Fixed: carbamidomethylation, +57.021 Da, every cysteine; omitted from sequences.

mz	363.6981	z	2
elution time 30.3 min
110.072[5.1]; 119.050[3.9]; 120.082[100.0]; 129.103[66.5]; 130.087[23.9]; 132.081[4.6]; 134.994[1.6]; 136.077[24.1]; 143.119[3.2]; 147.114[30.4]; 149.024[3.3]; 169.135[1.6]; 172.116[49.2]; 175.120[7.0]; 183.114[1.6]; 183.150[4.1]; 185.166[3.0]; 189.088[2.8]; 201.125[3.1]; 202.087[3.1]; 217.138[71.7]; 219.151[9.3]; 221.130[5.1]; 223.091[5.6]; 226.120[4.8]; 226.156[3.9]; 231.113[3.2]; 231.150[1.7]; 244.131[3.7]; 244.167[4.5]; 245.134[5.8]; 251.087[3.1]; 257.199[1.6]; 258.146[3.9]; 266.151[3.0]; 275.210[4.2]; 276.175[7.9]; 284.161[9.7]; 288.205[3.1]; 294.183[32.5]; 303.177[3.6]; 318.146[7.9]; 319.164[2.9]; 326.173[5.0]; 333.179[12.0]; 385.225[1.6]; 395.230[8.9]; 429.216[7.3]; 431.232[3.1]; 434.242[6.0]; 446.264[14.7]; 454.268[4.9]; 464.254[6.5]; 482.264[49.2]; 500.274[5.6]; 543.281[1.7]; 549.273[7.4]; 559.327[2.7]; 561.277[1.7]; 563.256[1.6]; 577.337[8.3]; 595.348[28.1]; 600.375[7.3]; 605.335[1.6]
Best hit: MLSTFK (99%)
Modified residues: none; Formula: C33H55N7O9S; Monoisotopic mass: 725.3782 Da; Precursor mass error: +4.7 ppm; Backbone bonds with an ion: 5 of 5; Protein: Gem-associated protein 5 (GEMIN5, Q8TEQ6); Position in protein: 1352-1357
Interpreted peaks:
120.082: imm(F)
217.138: a2
129.103: y1-H2O
482.264: y4
294.183: y2
147.114: y1
595.348: y5
130.087: y1-NH3
395.230: y3
577.337: y5-H2O
276.175: y2-H2O
464.254: y4-H2O
245.134: b2
201.125: internal LS
189.088: internal ST
183.114: internal LS-H2O

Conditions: Species of origin: Homo sapiens. Protein digestion was performed with trypsin. Fragmentation was done with HCD.